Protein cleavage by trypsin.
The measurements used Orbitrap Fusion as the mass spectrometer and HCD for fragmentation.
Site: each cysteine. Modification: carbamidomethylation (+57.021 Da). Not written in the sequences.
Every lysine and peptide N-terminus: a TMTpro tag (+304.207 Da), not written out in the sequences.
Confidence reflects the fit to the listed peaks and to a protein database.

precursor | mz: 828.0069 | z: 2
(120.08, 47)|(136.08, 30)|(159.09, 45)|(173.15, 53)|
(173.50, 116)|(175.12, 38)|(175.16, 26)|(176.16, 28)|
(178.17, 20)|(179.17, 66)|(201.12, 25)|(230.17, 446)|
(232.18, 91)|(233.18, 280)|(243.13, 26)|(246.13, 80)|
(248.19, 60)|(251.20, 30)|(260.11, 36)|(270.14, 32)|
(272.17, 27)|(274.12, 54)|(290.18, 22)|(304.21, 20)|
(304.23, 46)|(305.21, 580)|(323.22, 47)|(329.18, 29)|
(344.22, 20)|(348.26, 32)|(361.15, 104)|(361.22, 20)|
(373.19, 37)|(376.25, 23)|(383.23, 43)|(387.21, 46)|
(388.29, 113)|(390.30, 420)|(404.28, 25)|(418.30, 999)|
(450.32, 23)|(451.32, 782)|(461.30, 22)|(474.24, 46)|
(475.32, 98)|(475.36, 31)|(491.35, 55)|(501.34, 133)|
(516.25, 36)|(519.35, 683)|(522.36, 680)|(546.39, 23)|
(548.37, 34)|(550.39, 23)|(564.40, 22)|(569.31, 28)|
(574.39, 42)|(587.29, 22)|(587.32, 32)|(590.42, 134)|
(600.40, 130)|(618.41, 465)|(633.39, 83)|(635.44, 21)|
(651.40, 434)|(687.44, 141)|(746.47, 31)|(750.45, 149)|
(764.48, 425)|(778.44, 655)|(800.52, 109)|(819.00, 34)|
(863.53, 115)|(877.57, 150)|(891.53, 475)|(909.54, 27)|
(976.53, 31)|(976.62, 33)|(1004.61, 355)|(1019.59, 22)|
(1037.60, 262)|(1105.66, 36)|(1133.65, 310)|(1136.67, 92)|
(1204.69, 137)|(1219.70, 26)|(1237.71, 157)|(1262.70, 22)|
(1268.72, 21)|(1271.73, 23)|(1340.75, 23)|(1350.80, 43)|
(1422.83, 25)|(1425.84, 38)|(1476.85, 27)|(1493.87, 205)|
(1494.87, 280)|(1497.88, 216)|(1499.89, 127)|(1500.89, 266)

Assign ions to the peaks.
m/z 451.32: y1
m/z 522.36: y2
m/z 651.40: y3
m/z 764.48: y4
m/z 877.57: y5
m/z 1037.60: y6
m/z 1136.67: y7
m/z 1237.71: y8
m/z 418.30: b1
m/z 519.35: b2
m/z 618.41: b3
m/z 778.44: b4
m/z 891.53: b5
m/z 1004.61: b6
m/z 1133.65: b7
m/z 1204.69: b8
m/z 633.39: y3-H2O
m/z 746.47: y4-H2O
m/z 1019.59: y6-H2O
m/z 1219.70: y8-H2O
m/z 501.34: b2-H2O
m/z 600.40: b3-H2O
m/z 390.30: a1
m/z 491.35: a2
m/z 590.42: a3
m/z 750.45: a4
m/z 863.53: a5
m/z 976.62: a6
m/z 1105.66: a7
m/z 819.00: p-H2O 2+
m/z 201.12: internal-TV
m/z 243.13: internal-LE
m/z 246.13: internal-CI-CO
m/z 260.11: internal-VC
m/z 274.12: internal-CI
m/z 361.15: internal-TVC
m/z 373.19: internal-VCI
m/z 387.21: internal-CIL
m/z 474.24: internal-TVCI
m/z 516.25: internal-CILE
m/z 305.21: intact tag

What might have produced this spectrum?
LTVCILEAK
Estimated probability: 0.99

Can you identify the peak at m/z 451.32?
m/z 451.32 is due to y1, that is, the last residue (K), charge 1+.

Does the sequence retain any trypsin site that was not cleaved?
Count: 0.